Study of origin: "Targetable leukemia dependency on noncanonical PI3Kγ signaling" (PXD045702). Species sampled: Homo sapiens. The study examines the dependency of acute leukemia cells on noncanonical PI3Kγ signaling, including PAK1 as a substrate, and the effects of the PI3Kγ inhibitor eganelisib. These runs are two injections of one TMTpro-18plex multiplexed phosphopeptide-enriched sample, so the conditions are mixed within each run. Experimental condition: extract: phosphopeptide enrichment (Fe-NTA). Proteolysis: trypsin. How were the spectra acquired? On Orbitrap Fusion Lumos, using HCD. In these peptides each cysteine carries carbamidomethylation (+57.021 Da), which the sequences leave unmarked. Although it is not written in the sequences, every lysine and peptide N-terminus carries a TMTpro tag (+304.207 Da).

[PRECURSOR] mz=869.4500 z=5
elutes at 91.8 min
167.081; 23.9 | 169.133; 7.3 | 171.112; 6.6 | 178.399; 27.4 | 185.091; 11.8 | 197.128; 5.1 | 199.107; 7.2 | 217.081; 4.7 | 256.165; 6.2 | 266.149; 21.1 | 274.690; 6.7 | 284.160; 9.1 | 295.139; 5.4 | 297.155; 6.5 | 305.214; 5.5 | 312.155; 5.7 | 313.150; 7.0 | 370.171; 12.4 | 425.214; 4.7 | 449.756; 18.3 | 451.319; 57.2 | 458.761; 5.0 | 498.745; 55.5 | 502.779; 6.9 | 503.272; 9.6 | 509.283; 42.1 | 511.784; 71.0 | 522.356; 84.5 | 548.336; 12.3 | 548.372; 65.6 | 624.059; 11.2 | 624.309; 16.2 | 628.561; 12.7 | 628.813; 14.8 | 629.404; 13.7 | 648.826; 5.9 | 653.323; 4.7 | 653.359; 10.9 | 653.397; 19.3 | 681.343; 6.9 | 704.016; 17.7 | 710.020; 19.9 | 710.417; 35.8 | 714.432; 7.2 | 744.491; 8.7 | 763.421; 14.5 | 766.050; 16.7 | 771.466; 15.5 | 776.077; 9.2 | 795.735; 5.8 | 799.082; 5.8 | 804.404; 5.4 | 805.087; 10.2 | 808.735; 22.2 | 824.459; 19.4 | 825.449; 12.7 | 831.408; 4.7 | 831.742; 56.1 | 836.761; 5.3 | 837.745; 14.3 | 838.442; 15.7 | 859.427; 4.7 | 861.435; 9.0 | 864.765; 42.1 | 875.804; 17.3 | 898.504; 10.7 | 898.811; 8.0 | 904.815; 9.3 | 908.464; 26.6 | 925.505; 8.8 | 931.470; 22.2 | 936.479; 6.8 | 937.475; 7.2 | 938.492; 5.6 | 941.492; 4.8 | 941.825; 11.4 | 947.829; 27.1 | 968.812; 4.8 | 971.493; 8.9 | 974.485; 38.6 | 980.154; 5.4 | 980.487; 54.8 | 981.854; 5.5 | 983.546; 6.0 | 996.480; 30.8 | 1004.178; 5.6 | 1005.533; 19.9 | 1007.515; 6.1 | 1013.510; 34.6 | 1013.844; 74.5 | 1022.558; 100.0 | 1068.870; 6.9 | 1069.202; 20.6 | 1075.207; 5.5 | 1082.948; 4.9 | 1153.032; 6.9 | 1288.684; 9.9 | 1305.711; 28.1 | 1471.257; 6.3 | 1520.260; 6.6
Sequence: RVS(ph)GPDPKPGSNCSPAQSVLSEVPSVPTNGMAK
P(correct): 99%
Other candidates: none
Modified residues: phosphorylation on S3 | Calculated monoisotopic mass: 4342.2272 Da | Error: -3.1 ppm | Explained intensity: 62% | Cleavages seen: 17 of 32 | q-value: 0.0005 | Protein: Ubiquitin-like modifier-activating enzyme 1 (UBA1, P22314) | Residues: 11-43 | Precursor neutral mass: 4342.214 Da
Fragment matches: int(SP-H2O) at 167.081 | int(VP-CO) at 169.133 | int(PT-CO) at 171.112 | int(SP) at 185.091 | int(VP) at 197.128 | int(PT) at 199.107 | int(SE) at 217.081 | int(VPS-H2O) at 266.149 | int(VPS) at 284.160 | int(PTN-H2O) at 295.139 | int(PAQ) at 297.155 | intact tag at 305.214 | int(PTN) at 313.150 | int(PTNG) at 370.171 | b6-H3PO4++ at 449.756 | y1 at 451.319 | b6++ at 498.745 | y7-H2O++ at 502.779 | y7-NH3++ at 503.272 | b8+++ at 509.283 | y7++ at 511.784 | y2 at 522.356 | b3-H3PO4 at 629.404 | y10++ at 653.359 | y3 at 653.397 | b14+++ at 710.020 | y4 at 710.417 | b8-H3PO4++ at 714.432 | b8++ at 763.421 | b16+++ at 766.050 | int(PKPGS) at 771.466 | b17+++ at 808.735 | y5 at 824.459 | b18+++ at 837.745 | b6-H3PO4 at 898.504 | b20+++ at 908.464 | y6 at 925.505 | b21+++ at 937.475 | b22+++ at 980.487 | b6 at 996.480 | y7-NH3 at 1005.533 | b23+++ at 1013.510 | b23+++ iso1 at 1013.844 | y7 at 1022.558 | y10-NH3 at 1288.684 | y10 at 1305.711